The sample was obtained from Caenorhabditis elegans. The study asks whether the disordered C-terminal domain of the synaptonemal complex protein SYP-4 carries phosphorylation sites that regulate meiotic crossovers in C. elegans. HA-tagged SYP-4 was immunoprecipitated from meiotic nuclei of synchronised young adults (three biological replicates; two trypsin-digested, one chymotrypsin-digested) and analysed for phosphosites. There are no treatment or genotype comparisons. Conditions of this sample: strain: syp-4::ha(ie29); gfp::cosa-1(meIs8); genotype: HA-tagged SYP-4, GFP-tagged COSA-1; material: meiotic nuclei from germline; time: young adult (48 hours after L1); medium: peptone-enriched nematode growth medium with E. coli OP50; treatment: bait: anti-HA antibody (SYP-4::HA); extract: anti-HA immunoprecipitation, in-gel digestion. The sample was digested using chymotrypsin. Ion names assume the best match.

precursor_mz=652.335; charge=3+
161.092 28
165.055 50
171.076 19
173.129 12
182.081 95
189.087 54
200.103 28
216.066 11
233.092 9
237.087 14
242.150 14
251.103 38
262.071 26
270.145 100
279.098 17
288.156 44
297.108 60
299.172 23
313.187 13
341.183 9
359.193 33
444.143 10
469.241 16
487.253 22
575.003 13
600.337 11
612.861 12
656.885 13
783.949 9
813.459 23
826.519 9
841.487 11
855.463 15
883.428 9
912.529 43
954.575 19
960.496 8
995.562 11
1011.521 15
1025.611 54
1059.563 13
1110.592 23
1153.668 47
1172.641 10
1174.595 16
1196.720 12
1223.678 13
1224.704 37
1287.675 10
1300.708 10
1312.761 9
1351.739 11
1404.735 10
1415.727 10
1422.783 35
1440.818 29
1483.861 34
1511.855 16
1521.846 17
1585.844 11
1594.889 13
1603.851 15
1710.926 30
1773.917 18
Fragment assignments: 182.081 y1 | 297.108 y2 | 444.143 y3 | 189.087 b2 | 288.156 b3 | 359.193 b4 | 487.253 b5 | 600.337 b6 | 1312.761 b12 | 656.885 b12(2+) | 1440.818 b14 | 1511.855 b15 | 1773.917 b17 | 279.098 y2-18 | 1603.851 y15-64 | 171.076 b2-18 | 270.145 b3-18 | 341.183 b4-18 | 469.241 b5-18 | 1594.889 b16-64 | 161.092 a2 | 1483.861 a15 | 200.103 int AQ | 242.150 int QI | 299.172 int VAQ | 313.187 int AQI
Interpretation: STVAQIVKRLTDAGAM[Oxidation]DY
Conf.: very strong, 99%
Calculated mass: 1953.9830 Da | Intensity explained: 51% | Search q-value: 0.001 | Species: Caenorhabditis elegans | Measured neutral mass: 1953.983 Da | Peptide ends: one end was not made by the enzyme